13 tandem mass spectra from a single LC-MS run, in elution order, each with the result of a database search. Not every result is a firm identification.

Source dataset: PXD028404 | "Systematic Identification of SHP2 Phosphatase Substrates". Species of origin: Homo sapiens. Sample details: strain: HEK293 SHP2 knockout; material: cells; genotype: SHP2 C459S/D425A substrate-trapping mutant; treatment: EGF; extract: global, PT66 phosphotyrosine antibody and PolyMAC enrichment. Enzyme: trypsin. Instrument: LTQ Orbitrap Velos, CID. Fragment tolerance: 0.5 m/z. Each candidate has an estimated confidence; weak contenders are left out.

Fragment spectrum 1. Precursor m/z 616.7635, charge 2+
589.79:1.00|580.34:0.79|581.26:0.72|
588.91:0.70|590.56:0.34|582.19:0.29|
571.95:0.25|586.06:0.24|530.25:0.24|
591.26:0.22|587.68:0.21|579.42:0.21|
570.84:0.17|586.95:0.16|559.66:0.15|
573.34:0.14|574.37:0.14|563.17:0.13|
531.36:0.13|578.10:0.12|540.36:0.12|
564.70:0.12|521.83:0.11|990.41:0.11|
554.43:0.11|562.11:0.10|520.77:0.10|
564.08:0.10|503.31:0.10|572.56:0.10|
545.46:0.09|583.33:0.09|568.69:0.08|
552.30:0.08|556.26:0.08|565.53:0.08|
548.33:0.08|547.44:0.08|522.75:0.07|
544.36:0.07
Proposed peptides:
  NKY[+79.9663]EDEINK (confidence 90%)
Molecular formula: C49H78N13O22P
Calculated monoisotopic mass: 1231.5122 Da
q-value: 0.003
Labelled peaks:
589.79:1.00 [?]|580.34:0.79 [?]|581.26:0.72 [?]|
588.91:0.70 [?]|590.56:0.34 [?]|582.19:0.29 [?]|
571.95:0.25 [?]|586.06:0.24 [?]|530.25:0.24 [?]|
591.26:0.22 [?]|587.68:0.21 [?]|579.42:0.21 [?]|
570.84:0.17 [?]|586.95:0.16 [?]|559.66:0.15 [?]|
573.34:0.14 [?]|574.37:0.14 [?]|563.17:0.13 [?]|
531.36:0.13 [?]|578.10:0.12 [?]|540.36:0.12 [?]|
564.70:0.12 [?]|521.83:0.11 [?]|990.41:0.11 [y7]|
554.43:0.11 [?]|562.11:0.10 [?]|520.77:0.10 [?]|
564.08:0.10 [?]|503.31:0.10 [y4]|572.56:0.10 [?]|
545.46:0.09 [?]|583.33:0.09 [?]|568.69:0.08 [?]|
552.30:0.08 [?]|556.26:0.08 [?]|565.53:0.08 [?]|
548.33:0.08 [?]|547.44:0.08 [?]|522.75:0.07 [?]|
544.36:0.07 [?]

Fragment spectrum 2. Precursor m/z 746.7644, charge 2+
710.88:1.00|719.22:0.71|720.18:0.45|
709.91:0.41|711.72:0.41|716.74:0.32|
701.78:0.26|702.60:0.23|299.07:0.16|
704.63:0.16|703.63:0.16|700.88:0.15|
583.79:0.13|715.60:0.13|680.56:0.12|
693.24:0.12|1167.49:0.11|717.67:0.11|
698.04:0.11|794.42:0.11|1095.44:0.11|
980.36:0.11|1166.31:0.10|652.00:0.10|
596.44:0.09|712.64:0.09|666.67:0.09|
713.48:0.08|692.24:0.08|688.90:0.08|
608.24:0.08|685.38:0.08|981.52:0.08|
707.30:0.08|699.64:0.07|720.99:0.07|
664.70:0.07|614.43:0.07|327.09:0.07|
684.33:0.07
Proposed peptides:
  YYADGEDAY[+79.9663]AM[+15.9949]K (confidence 90%)
Molecular formula: C62H86N13O26PS
Calculated monoisotopic mass: 1491.5265 Da
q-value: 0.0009
Labelled peaks:
710.88:1.00 [?]|719.22:0.71 [?]|720.18:0.45 [?]|
709.91:0.41 [?]|711.72:0.41 [?]|716.74:0.32 [?]|
701.78:0.26 [?]|702.60:0.23 [?]|299.07:0.16 [a2]|
704.63:0.16 [?]|703.63:0.16 [?]|700.88:0.15 [?]|
583.79:0.13 [y10²⁺]|715.60:0.13 [?]|680.56:0.12 [?]|
693.24:0.12 [?]|1167.49:0.11 [?]|717.67:0.11 [?]|
698.04:0.11 [?]|794.42:0.11 [y6]|1095.44:0.11 [y9]|
980.36:0.11 [y8]|1166.31:0.10 [y10]|652.00:0.10 [?]|
596.44:0.09 [?]|712.64:0.09 [?]|666.67:0.09 [?]|
713.48:0.08 [?]|692.24:0.08 [?]|688.90:0.08 [?]|
608.24:0.08 [y4]|685.38:0.08 [?]|981.52:0.08 [y8 isotope]|
707.30:0.08 [?]|699.64:0.07 [?]|720.99:0.07 [?]|
664.70:0.07 [?]|614.43:0.07 [?]|327.09:0.07 [b2]|
684.33:0.07 [?]

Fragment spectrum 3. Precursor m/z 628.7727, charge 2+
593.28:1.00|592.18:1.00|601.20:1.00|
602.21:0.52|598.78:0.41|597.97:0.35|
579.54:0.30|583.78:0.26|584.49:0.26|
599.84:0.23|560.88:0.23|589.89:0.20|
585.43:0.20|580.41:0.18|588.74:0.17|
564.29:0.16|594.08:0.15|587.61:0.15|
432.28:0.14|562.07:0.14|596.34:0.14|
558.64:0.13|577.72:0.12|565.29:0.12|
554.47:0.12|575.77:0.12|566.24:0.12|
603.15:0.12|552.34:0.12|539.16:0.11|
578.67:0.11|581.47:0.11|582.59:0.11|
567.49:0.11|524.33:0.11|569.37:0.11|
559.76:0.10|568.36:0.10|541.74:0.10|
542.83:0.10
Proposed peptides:
  RFYPESSY[+79.9663]K (confidence 35%)
  RFYPES[+79.9663]SYK (confidence 10%)
  RFYPESS[+79.9663]YK (confidence 10%)
  something else (confidence 45%)
Labelled peaks, taking the likeliest candidate:
593.28:1.00 [?]|592.18:1.00 [?]|601.20:1.00 [?]|
602.21:0.52 [?]|598.78:0.41 [?]|597.97:0.35 [?]|
579.54:0.30 [?]|583.78:0.26 [?]|584.49:0.26 [?]|
599.84:0.23 [?]|560.88:0.23 [?]|589.89:0.20 [?]|
585.43:0.20 [?]|580.41:0.18 [?]|588.74:0.17 [?]|
564.29:0.16 [y4 or b4]|594.08:0.15 [?]|587.61:0.15 [?]|
432.28:0.14 [?]|562.07:0.14 [?]|596.34:0.14 [?]|
558.64:0.13 [?]|577.72:0.12 [?]|565.29:0.12 [?]|
554.47:0.12 [?]|575.77:0.12 [?]|566.24:0.12 [?]|
603.15:0.12 [?]|552.34:0.12 [?]|539.16:0.11 [?]|
578.67:0.11 [?]|581.47:0.11 [?]|582.59:0.11 [?]|
567.49:0.11 [?]|524.33:0.11 [?]|569.37:0.11 [?]|
559.76:0.10 [?]|568.36:0.10 [?]|541.74:0.10 [?]|
542.83:0.10 [?]

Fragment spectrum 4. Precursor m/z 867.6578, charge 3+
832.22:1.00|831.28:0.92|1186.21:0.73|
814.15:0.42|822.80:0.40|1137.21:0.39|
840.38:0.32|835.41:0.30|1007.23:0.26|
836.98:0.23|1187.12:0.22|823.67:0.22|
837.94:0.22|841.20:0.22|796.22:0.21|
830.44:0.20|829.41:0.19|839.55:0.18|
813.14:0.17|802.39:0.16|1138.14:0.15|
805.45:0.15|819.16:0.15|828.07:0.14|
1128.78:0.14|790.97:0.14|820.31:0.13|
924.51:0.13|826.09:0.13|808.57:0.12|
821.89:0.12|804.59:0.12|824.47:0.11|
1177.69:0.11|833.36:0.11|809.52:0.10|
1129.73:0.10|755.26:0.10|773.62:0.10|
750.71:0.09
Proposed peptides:
  TEDGGEFEEGASENNAKES[+79.9663]S[+79.9663]PEK (confidence 25%)
  TEDGGEFEEGAS[+79.9663]ENNAKESS[+79.9663]PEK (confidence 25%)
  TEDGGEFEEGAS[+79.9663]ENNAKES[+79.9663]SPEK (confidence 5%)
  something else (confidence 45%)
Labelled peaks, taking the likeliest candidate:
832.22:1.00 [?]|831.28:0.92 [?]|1186.21:0.73 [y21²⁺]|
814.15:0.42 [?]|822.80:0.40 [?]|1137.21:0.39 [y21-H3PO4²⁺]|
840.38:0.32 [?]|835.41:0.30 [prec-H3PO4³⁺]|1007.23:0.26 [y17²⁺]|
836.98:0.23 [?]|1187.12:0.22 [?]|823.67:0.22 [?]|
837.94:0.22 [?]|841.20:0.22 [?]|796.22:0.21 [?]|
830.44:0.20 [?]|829.41:0.19 [?]|839.55:0.18 [?]|
813.14:0.17 [?]|802.39:0.16 [?]|1138.14:0.15 [?]|
805.45:0.15 [?]|819.16:0.15 [?]|828.07:0.14 [?]|
1128.78:0.14 [?]|790.97:0.14 [?]|820.31:0.13 [?]|
924.51:0.13 [?]|826.09:0.13 [?]|808.57:0.12 [?]|
821.89:0.12 [?]|804.59:0.12 [y14²⁺]|824.47:0.11 [?]|
1177.69:0.11 [?]|833.36:0.11 [?]|809.52:0.10 [?]|
1129.73:0.10 [?]|755.26:0.10 [?]|773.62:0.10 [?]|
750.71:0.09 [?]

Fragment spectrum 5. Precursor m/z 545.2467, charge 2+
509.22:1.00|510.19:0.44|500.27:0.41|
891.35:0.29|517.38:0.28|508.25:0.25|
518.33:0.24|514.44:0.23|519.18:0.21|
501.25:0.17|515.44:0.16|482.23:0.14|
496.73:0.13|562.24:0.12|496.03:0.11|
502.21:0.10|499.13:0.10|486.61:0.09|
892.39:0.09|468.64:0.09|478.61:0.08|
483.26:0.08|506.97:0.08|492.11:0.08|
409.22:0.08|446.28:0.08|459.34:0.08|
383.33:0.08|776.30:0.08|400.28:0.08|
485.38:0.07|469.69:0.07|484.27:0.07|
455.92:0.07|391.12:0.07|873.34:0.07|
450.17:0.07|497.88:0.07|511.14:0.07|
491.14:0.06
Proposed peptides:
  VVDTLY[+79.9663]DGK (confidence 70%)
  VVDT[+79.9663]LYDGK (confidence 30%)
Source protein: Tight junction protein 2 (TJP2, Q9UDY2)
Residues: 633-641
Labelled peaks, taking the likeliest candidate:
509.22:1.00 [?]|510.19:0.44 [?]|500.27:0.41 [?]|
891.35:0.29 [y7]|517.38:0.28 [?]|508.25:0.25 [?]|
518.33:0.24 [?]|514.44:0.23 [?]|519.18:0.21 [?]|
501.25:0.17 [?]|515.44:0.16 [?]|482.23:0.14 [?]|
496.73:0.13 [?]|562.24:0.12 [y4]|496.03:0.11 [y8²⁺]|
502.21:0.10 [?]|499.13:0.10 [?]|486.61:0.09 [?]|
892.39:0.09 [y7 isotope]|468.64:0.09 [?]|478.61:0.08 [?]|
483.26:0.08 [?]|506.97:0.08 [?]|492.11:0.08 [?]|
409.22:0.08 [?]|446.28:0.08 [y7²⁺]|459.34:0.08 [?]|
383.33:0.08 [?]|776.30:0.08 [y6]|400.28:0.08 [?]|
485.38:0.07 [?]|469.69:0.07 [?]|484.27:0.07 [?]|
455.92:0.07 [?]|391.12:0.07 [?]|873.34:0.07 [y7-H2O]|
450.17:0.07 [?]|497.88:0.07 [?]|511.14:0.07 [?]|
491.14:0.06 [?]

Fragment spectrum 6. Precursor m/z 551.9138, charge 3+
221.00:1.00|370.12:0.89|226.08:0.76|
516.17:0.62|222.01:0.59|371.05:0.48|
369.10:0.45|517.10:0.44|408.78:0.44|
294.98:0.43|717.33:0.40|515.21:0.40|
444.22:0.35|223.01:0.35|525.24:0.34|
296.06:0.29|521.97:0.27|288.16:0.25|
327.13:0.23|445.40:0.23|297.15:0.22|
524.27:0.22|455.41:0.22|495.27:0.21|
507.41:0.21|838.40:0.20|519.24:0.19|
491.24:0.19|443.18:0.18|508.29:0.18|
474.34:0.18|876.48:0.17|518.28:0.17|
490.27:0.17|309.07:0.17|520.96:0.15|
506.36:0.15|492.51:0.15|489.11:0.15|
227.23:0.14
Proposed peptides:
  INKS[+79.9663]ESVVY[+79.9663]ADIR (confidence 60%)
  INKSES[+79.9663]VVY[+79.9663]ADIR (confidence 40%)
Source protein: Myelin protein zero-like protein 1 (MPZL1, O95297)
Residues: 255-267
Labelled peaks, taking the likeliest candidate:
221.00:1.00 [?]|370.12:0.89 [b6²⁺]|226.08:0.76 [?]|
516.17:0.62 [?]|222.01:0.59 [?]|371.05:0.48 [?]|
369.10:0.45 [?]|517.10:0.44 [?]|408.78:0.44 [y6²⁺]|
294.98:0.43 [?]|717.33:0.40 [y5]|515.21:0.40 [?]|
444.22:0.35 [?]|223.01:0.35 [?]|525.24:0.34 [?]|
296.06:0.29 [?]|521.97:0.27 [?]|288.16:0.25 [y2]|
327.13:0.23 [?]|445.40:0.23 [?]|297.15:0.22 [?]|
524.27:0.22 [?]|455.41:0.22 [?]|495.27:0.21 [a4]|
507.41:0.21 [?]|838.40:0.20 [b7]|519.24:0.19 [prec-H3PO4³⁺]|
491.24:0.19 [?]|443.18:0.18 [?]|508.29:0.18 [?]|
474.34:0.18 [y4]|876.48:0.17 [?]|518.28:0.17 [?]|
490.27:0.17 [?]|309.07:0.17 [?]|520.96:0.15 [?]|
506.36:0.15 [?]|492.51:0.15 [?]|489.11:0.15 [?]|
227.23:0.14 [?]

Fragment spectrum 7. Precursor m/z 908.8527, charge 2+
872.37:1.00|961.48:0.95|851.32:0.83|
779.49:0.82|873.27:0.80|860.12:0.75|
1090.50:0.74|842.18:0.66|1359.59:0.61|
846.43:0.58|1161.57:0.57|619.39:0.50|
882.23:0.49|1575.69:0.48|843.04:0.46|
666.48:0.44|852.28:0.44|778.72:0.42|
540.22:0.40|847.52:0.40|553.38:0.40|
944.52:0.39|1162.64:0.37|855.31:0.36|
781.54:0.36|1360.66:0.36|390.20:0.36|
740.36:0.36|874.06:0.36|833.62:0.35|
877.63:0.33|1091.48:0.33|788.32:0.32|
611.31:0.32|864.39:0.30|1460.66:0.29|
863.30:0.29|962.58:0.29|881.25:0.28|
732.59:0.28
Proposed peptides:
  ET[+79.9663]ESEAEDNLDDLEK (confidence 45%)
  ETES[+79.9663]EAEDNLDDLEK (confidence 45%)
Source protein: Serine/arginine repetitive matrix protein 1 (SRRM1, Q8IYB3)
Residues: 871-885
Labelled peaks, taking the likeliest candidate:
872.37:1.00 [?]|961.48:0.95 [y8]|851.32:0.83 [?]|
779.49:0.82 [?]|873.27:0.80 [?]|860.12:0.75 [prec-H3PO4²⁺]|
1090.50:0.74 [y9]|842.18:0.66 [?]|1359.59:0.61 [?]|
846.43:0.58 [y7]|1161.57:0.57 [y10]|619.39:0.50 [y5]|
882.23:0.49 [?]|1575.69:0.48 [?]|843.04:0.46 [?]|
666.48:0.44 [?]|852.28:0.44 [?]|778.72:0.42 [?]|
540.22:0.40 [?]|847.52:0.40 [y7 isotope]|553.38:0.40 [?]|
944.52:0.39 [?]|1162.64:0.37 [y10 isotope]|855.31:0.36 [?]|
781.54:0.36 [?]|1360.66:0.36 [?]|390.20:0.36 [?]|
740.36:0.36 [?]|874.06:0.36 [?]|833.62:0.35 [?]|
877.63:0.33 [?]|1091.48:0.33 [y9 isotope]|788.32:0.32 [?]|
611.31:0.32 [?]|864.39:0.30 [?]|1460.66:0.29 [?]|
863.30:0.29 [?]|962.58:0.29 [y8 isotope]|881.25:0.28 [?]|
732.59:0.28 [y6]

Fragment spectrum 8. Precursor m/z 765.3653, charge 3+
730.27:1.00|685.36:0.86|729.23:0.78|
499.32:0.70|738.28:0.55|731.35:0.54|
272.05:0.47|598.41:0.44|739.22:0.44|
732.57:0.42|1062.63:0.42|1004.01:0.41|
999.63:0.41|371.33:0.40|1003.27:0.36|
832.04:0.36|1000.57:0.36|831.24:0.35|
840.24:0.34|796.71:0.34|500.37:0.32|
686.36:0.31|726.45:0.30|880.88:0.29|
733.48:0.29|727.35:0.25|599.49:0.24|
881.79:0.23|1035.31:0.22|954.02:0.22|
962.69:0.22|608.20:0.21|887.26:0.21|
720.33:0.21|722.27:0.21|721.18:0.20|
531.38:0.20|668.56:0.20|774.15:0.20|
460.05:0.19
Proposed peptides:
  QPAPKPEPSFSEY[+79.9663]ASVQVPR (confidence 70%)
  QPAPKPEPSFS[+79.9663]EYASVQVPR (confidence 20%)
  QPAPKPEPS[+79.9663]FSEYASVQVPR (confidence 5%)
Source protein: Tyrosine-protein phosphatase non-receptor type substrate 1 (SIRPA, P78324)
Residues: 484-503
Labelled peaks, taking the likeliest candidate:
730.27:1.00 [?]|685.36:0.86 [y6]|729.23:0.78 [?]|
499.32:0.70 [y4]|738.28:0.55 [?]|731.35:0.54 [?]|
272.05:0.47 [y2]|598.41:0.44 [y5]|739.22:0.44 [?]|
732.57:0.42 [?]|1062.63:0.42 [?]|1004.01:0.41 [?]|
999.63:0.41 [y8 or y17²⁺]|371.33:0.40 [y3]|1003.27:0.36 [?]|
832.04:0.36 [?]|1000.57:0.36 [?]|831.24:0.35 [?]|
840.24:0.34 [?]|796.71:0.34 [?]|500.37:0.32 [?]|
686.36:0.31 [y6 isotope]|726.45:0.30 [?]|880.88:0.29 [?]|
733.48:0.29 [?]|727.35:0.25 [?]|599.49:0.24 [?]|
881.79:0.23 [?]|1035.31:0.22 [y18²⁺]|954.02:0.22 [?]|
962.69:0.22 [b17²⁺]|608.20:0.21 [y10²⁺]|887.26:0.21 [y15²⁺]|
720.33:0.21 [?]|722.27:0.21 [?]|721.18:0.20 [?]|
531.38:0.20 [b10-H2O²⁺]|668.56:0.20 [?]|774.15:0.20 [y13²⁺]|
460.05:0.19 [?]

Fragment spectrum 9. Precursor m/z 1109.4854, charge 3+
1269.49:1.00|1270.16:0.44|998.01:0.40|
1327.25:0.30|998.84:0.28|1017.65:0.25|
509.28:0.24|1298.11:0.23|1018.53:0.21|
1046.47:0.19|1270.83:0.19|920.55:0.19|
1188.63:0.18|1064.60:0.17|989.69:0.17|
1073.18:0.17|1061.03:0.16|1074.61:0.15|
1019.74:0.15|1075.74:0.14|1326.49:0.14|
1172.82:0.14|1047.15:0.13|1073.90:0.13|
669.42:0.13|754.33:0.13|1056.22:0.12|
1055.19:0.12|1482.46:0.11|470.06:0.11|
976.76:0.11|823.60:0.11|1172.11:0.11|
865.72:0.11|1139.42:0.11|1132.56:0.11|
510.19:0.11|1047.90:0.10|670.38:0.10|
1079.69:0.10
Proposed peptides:
  [+42.0106]-SDY[+79.9663]STGGPPPGPPPPAGGGGGAGGAGGGPPPGPPGAGDR (confidence 65%)
  [+42.0106]-SDYS[+79.9663]TGGPPPGPPPPAGGGGGAGGAGGGPPPGPPGAGDR (confidence 10%)
  [+42.0106]-S[+79.9663]DYSTGGPPPGPPPPAGGGGGAGGAGGGPPPGPPGAGDR (confidence 10%)
  something else (confidence 15%)
Source protein: Far upstream element-binding protein 2 (KHSRP, Q92945)
Residues: 2-40
Labelled peaks, taking the likeliest candidate:
1269.49:1.00 [y32²⁺]|1270.16:0.44 [?]|998.01:0.40 [y26²⁺]|
1327.25:0.30 [?]|998.84:0.28 [?]|1017.65:0.25 [y11]|
509.28:0.24 [y11²⁺]|1298.11:0.23 [y33²⁺]|1018.53:0.21 [?]|
1046.47:0.19 [y27²⁺]|1270.83:0.19 [?]|920.55:0.19 [y10]|
1188.63:0.18 [y14]|1064.60:0.17 [?]|989.69:0.17 [?]|
1073.18:0.17 [?]|1061.03:0.16 [b25-H2O²⁺]|1074.61:0.15 [y12]|
1019.74:0.15 [?]|1075.74:0.14 [?]|1326.49:0.14 [y34²⁺]|
1172.82:0.14 [?]|1047.15:0.13 [?]|1073.90:0.13 [?]|
669.42:0.13 [y7]|754.33:0.13 [?]|1056.22:0.12 [?]|
1055.19:0.12 [?]|1482.46:0.11 [?]|470.06:0.11 [?]|
976.76:0.11 [?]|823.60:0.11 [y9]|1172.11:0.11 [y30²⁺]|
865.72:0.11 [y23²⁺]|1139.42:0.11 [?]|1132.56:0.11 [?]|
510.19:0.11 [?]|1047.90:0.10 [?]|670.38:0.10 [?]|
1079.69:0.10 [?]

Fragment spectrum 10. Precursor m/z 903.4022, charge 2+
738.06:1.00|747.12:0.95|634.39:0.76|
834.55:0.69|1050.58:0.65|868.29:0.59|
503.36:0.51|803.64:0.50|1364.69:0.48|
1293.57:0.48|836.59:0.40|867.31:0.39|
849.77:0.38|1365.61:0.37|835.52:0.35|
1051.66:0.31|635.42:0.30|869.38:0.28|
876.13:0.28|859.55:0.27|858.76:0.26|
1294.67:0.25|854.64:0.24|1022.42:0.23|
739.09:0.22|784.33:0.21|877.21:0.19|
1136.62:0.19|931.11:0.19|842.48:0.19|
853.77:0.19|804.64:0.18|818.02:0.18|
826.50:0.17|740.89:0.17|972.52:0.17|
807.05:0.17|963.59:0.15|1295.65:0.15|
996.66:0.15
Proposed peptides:
  EAIQAY[+79.9663]SESLMTSAPK (confidence 99%)
Molecular formula: C74H121N18O30PS
Calculated monoisotopic mass: 1804.7954 Da
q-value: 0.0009
Labelled peaks:
738.06:1.00 [?]|747.12:0.95 [y13²⁺]|634.39:0.76 [y6]|
834.55:0.69 [y8]|1050.58:0.65 [y10]|868.29:0.59 [?]|
503.36:0.51 [y5]|803.64:0.50 [y14²⁺]|1364.69:0.48 [y12]|
1293.57:0.48 [y11]|836.59:0.40 [?]|867.31:0.39 [?]|
849.77:0.38 [?]|1365.61:0.37 [y12 isotope]|835.52:0.35 [y8 isotope]|
1051.66:0.31 [y10 isotope]|635.42:0.30 [y6 isotope]|869.38:0.28 [?]|
876.13:0.28 [?]|859.55:0.27 [?]|858.76:0.26 [?]|
1294.67:0.25 [y11 isotope]|854.64:0.24 [?]|1022.42:0.23 [?]|
739.09:0.22 [?]|784.33:0.21 [?]|877.21:0.19 [?]|
1136.62:0.19 [?]|931.11:0.19 [?]|842.48:0.19 [?]|
853.77:0.19 [?]|804.64:0.18 [?]|818.02:0.18 [?]|
826.50:0.17 [b7-NH3]|740.89:0.17 [?]|972.52:0.17 [b8]|
807.05:0.17 [?]|963.59:0.15 [y9]|1295.65:0.15 [?]|
996.66:0.15 [?]

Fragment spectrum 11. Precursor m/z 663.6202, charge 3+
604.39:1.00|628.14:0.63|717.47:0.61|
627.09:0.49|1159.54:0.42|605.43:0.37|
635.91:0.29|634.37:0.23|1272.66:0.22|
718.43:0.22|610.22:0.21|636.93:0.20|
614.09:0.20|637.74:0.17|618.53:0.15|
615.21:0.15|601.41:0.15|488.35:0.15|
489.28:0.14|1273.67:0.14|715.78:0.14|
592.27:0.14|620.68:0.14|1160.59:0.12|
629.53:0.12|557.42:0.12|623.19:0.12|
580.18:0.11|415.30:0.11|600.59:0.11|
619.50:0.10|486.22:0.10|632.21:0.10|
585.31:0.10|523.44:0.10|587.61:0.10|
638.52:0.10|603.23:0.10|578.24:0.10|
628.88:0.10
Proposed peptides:
  AEDGSVIDY[+79.9663]ELIDQDAR (confidence 70%)
  AEDGS[+79.9663]VIDYELIDQDAR (confidence 20%)
Source protein: Annexin A2 (ANXA2, P07355)
Residues: 180-196
Labelled peaks, taking the likeliest candidate:
604.39:1.00 [y5]|628.14:0.63 [b11-H2O²⁺]|717.47:0.61 [y6]|
627.09:0.49 [?]|1159.54:0.42 [b10]|605.43:0.37 [y5 isotope]|
635.91:0.29 [?]|634.37:0.23 [?]|1272.66:0.22 [b11]|
718.43:0.22 [y6 isotope]|610.22:0.21 [?]|636.93:0.20 [?]|
614.09:0.20 [?]|637.74:0.17 [?]|618.53:0.15 [?]|
615.21:0.15 [?]|601.41:0.15 [?]|488.35:0.15 [?]|
489.28:0.14 [?]|1273.67:0.14 [b11 isotope]|715.78:0.14 [y11²⁺]|
592.27:0.14 [?]|620.68:0.14 [?]|1160.59:0.12 [b10 isotope]|
629.53:0.12 [?]|557.42:0.12 [?]|623.19:0.12 [?]|
580.18:0.11 [b10²⁺]|415.30:0.11 [?]|600.59:0.11 [?]|
619.50:0.10 [?]|486.22:0.10 [?]|632.21:0.10 [?]|
585.31:0.10 [?]|523.44:0.10 [?]|587.61:0.10 [?]|
638.52:0.10 [?]|603.23:0.10 [?]|578.24:0.10 [?]|
628.88:0.10 [?]

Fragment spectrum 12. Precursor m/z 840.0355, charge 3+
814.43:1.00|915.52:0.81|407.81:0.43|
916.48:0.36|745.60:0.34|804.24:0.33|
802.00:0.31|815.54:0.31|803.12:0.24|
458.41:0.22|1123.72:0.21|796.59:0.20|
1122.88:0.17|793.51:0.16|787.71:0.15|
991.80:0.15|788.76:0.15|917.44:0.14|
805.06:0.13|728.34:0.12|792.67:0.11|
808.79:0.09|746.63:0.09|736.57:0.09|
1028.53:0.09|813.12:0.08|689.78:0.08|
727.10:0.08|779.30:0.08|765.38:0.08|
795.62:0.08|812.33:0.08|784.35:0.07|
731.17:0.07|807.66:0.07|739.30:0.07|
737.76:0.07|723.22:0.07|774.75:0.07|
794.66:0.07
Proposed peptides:
  LC[+58.0055]DFGSASHVADNDITPY[+79.9663]LVSR (confidence 55%)
  LC[+58.0055]DFGSASHVADNDITPYLVS[+79.9663]R (confidence 5%)
  something else (confidence 40%)
Labelled peaks, taking the likeliest candidate:
814.43:1.00 [y6]|915.52:0.81 [y7]|407.81:0.43 [y6²⁺]|
916.48:0.36 [y7 isotope]|745.60:0.34 [b14²⁺]|804.24:0.33 [?]|
802.00:0.31 [?]|815.54:0.31 [y6 isotope]|803.12:0.24 [?]|
458.41:0.22 [y7²⁺]|1123.72:0.21 [?]|796.59:0.20 [?]|
1122.88:0.17 [y20²⁺]|793.51:0.16 [b15-H2O²⁺]|787.71:0.15 [?]|
991.80:0.15 [y18²⁺]|788.76:0.15 [?]|917.44:0.14 [?]|
805.06:0.13 [?]|728.34:0.12 [?]|792.67:0.11 [?]|
808.79:0.09 [?]|746.63:0.09 [?]|736.57:0.09 [?]|
1028.53:0.09 [y8]|813.12:0.08 [?]|689.78:0.08 [?]|
727.10:0.08 [?]|779.30:0.08 [?]|765.38:0.08 [?]|
795.62:0.08 [?]|812.33:0.08 [?]|784.35:0.07 [?]|
731.17:0.07 [?]|807.66:0.07 [?]|739.30:0.07 [?]|
737.76:0.07 [?]|723.22:0.07 [?]|774.75:0.07 [?]|
794.66:0.07 [?]

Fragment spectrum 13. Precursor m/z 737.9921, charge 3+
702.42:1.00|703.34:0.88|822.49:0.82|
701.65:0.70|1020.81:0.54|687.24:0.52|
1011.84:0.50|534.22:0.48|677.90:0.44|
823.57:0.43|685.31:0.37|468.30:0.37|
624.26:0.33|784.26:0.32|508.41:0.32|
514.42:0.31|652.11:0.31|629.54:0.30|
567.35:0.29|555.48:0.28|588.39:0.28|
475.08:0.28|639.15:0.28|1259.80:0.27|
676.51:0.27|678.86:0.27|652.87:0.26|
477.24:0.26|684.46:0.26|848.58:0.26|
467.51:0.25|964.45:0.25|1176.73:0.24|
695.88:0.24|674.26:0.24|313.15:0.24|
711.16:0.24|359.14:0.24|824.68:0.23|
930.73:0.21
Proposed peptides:
  TAFDEAIAELDTLSEESY[+79.9663]K (confidence 60%)
  TAFDEAIAELDTLSEES[+79.9663]YK (confidence 20%)
  TAFDEAIAELDTLS[+79.9663]EESYK (confidence 5%)
Source protein: 14-3-3 protein zeta/delta (YWHAZ, P63104)
Residues: 194-212
Labelled peaks, taking the likeliest candidate:
702.42:1.00 [?]|703.34:0.88 [?]|822.49:0.82 [y6]|
701.65:0.70 [?]|1020.81:0.54 [y17²⁺]|687.24:0.52 [?]|
1011.84:0.50 [?]|534.22:0.48 [?]|677.90:0.44 [?]|
823.57:0.43 [y6 isotope]|685.31:0.37 [?]|468.30:0.37 [y7²⁺]|
624.26:0.33 [?]|784.26:0.32 [?]|508.41:0.32 [?]|
514.42:0.31 [?]|652.11:0.31 [?]|629.54:0.30 [?]|
567.35:0.29 [y9-H2O²⁺]|555.48:0.28 [?]|588.39:0.28 [?]|
475.08:0.28 [b9²⁺]|639.15:0.28 [b12²⁺]|1259.80:0.27 [?]|
676.51:0.27 [?]|678.86:0.27 [?]|652.87:0.26 [?]|
477.24:0.26 [y3]|684.46:0.26 [?]|848.58:0.26 [?]|
467.51:0.25 [?]|964.45:0.25 [?]|1176.73:0.24 [b11]|
695.88:0.24 [b13²⁺]|674.26:0.24 [?]|313.15:0.24 [?]|
711.16:0.24 [?]|359.14:0.24 [?]|824.68:0.23 [?]|
930.73:0.21 [?]